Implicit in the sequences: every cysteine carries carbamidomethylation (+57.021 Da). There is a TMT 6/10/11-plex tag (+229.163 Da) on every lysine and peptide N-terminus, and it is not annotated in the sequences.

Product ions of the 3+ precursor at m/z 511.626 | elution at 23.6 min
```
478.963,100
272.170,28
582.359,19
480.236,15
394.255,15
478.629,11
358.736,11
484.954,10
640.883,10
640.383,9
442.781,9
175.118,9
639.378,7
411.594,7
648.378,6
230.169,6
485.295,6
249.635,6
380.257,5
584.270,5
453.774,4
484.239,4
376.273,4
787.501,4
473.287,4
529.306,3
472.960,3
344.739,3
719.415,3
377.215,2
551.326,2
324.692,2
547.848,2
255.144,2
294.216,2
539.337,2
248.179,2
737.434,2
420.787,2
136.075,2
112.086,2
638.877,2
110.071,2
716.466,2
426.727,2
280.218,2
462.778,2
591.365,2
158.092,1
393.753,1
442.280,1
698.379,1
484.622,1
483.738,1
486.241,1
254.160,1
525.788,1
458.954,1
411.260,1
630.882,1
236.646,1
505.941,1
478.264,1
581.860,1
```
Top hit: KEAPPLS(+79.97)PR
Match confidence: 99%
Elemental formula: C60[13C]8H116N15[15N]2O20P
Intensity explained: 61%
Cleavages seen: 7 of 8
Protein match: Serine/arginine repetitive matrix 2 (srrm2, F1QLP6)
Residues: 866-874
Measured neutral mass: 1531.856 Da
Fragment assignments: 112.09 = immonium R-NH3, 158.09 = y(1)-NH3, 175.12 = y(1), 230.17 = tag ion, 254.16 = y(2)-H2O, 255.14 = y(2)-NH3, 272.17 = y(2), 294.22 = b(1)++, 324.69 = y(6)-H3PO4++, 358.74 = b(2)++, 394.26 = b(3)++, 442.78 = b(4)++, 478.96 = p-H3PO4+++, 505.94 = p-NH3+++, 539.34 = b(6)-NH3++, 547.85 = b(6)++, 551.33 = y(5)-H3PO4, 582.36 = b(7)-H3PO4++, 630.88 = b(8)-H3PO4++, 648.38 = y(6)-H3PO4, 716.47 = b(2), 719.42 = y(7)-H3PO4, 787.50 = b(3)

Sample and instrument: Sample from Danio rerio. Sample conditions: material: liver; extract: IMAC phosphopeptide enrichment; tmt mix: wild type and elovl6 knockout livers. Digested with trypsin. Tandem mass spectra were obtained on Q Exactive Plus by means of HCD fragmentation.